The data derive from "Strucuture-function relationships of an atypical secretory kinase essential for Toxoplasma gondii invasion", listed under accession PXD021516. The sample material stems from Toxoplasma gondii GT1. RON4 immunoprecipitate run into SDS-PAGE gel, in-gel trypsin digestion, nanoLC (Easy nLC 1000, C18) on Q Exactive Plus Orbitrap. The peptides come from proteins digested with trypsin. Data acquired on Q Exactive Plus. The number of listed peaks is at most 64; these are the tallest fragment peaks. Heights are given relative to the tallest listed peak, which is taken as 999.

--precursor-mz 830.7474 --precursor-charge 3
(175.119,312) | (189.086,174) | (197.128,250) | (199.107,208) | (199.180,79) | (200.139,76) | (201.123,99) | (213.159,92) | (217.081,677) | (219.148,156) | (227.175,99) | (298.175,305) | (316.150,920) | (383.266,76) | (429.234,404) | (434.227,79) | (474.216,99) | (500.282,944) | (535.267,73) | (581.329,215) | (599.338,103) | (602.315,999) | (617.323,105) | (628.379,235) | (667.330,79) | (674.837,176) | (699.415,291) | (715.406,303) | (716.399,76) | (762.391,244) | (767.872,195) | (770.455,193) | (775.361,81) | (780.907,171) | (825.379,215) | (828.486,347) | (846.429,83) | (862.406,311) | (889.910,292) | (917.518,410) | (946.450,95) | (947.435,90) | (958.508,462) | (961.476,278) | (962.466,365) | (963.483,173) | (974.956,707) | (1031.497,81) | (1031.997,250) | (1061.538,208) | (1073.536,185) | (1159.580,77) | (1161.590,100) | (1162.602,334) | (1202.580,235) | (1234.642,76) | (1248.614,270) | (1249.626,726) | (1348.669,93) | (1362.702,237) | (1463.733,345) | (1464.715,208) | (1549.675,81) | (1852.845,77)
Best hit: SEVLLGLEDADDGC[Carbamidomethyl]VFAAKPVER 0.99
Mods: carbamidomethylation on C14
Theoretical neutral mass: 2489.2108 Da
Error: +3.8 ppm
Matched intensity: 47%
Bonds covered: 16 of 22
Protein match: Selenide, water dikinase (TGGT1_280560, S7UU79)
Organism: Toxoplasma gondii
Peak assignments: y1 (175.119); y4 (500.282); y5 (628.379); y6 (699.415); y7 (770.455); y8 (917.518); y11^2 (617.323); y12 (1348.669); y12^2 (674.837); y14^2 (767.872); y15^2 (825.379); y16^2 (889.910); y17^2 (946.450); y18^2 (974.956); y19^2 (1031.497); b2 (217.081); b3 (316.150); b4 (429.234); b6 (599.338); y10-NH3 (1159.580); b6-H2O (581.329); a2 (189.086); internal PV (197.128); internal LL-CO (199.180); internal AK (200.139); internal VL (213.159); internal LL (227.175); internal VLLG (383.266)